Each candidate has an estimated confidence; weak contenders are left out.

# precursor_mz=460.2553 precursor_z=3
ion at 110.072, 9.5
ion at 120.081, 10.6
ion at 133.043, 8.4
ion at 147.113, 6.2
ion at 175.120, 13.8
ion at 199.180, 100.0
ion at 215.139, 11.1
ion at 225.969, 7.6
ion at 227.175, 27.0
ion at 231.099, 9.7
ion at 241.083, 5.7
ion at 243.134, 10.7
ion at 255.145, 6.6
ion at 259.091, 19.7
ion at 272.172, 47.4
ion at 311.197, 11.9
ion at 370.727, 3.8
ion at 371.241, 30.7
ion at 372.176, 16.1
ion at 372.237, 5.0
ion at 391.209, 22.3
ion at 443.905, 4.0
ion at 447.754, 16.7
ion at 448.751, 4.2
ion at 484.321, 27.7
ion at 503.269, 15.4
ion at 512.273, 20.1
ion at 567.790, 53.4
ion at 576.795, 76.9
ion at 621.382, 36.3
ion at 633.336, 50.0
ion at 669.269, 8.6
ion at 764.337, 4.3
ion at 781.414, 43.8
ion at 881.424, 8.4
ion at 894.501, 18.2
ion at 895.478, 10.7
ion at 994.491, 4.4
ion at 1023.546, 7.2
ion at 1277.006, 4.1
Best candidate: LLEEIC(+57.02)HIVPR (very strong, 99%)
Modifications: carbamidomethylation on C6
Mass error: +0.2 ppm
Explained intensity: 90%
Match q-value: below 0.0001
Neutral mass: 1377.744 Da
Peak identities:
- 175.120: y1
- 272.172: y2
- 371.241: y3
- 484.321: y4
- 621.382: y5
- 311.197: y5++
- 781.414: y6
- 391.209: y6++
- 894.501: y7
- 447.754: y7++
- 1023.546: y8
- 512.273: y8++
- 576.795: y9++
- 633.336: y10++
- 227.175: b2
- 255.145: y2-NH3
- 503.269: y8-H2O++
- 567.790: y9-H2O++
- 199.180: a2
- 215.139: LE-CO internal
- 231.099: EE-CO internal
- 241.083: EE-H2O internal
- 243.134: LE internal
- 259.091: EE internal
- 372.176: LEE internal
- 110.072: imm. H
- 133.043: imm. C(cam)

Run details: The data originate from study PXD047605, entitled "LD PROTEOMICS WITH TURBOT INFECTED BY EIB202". The sample analysed here came from Scophthalmus maximus. Recorded for this sample: material: liver lipid droplets; time: 48 hours post-injection; treatment: PBS injection (control). For digestion, trypsin was used. Data were collected with HCD fragmentation on Q Exactive HF.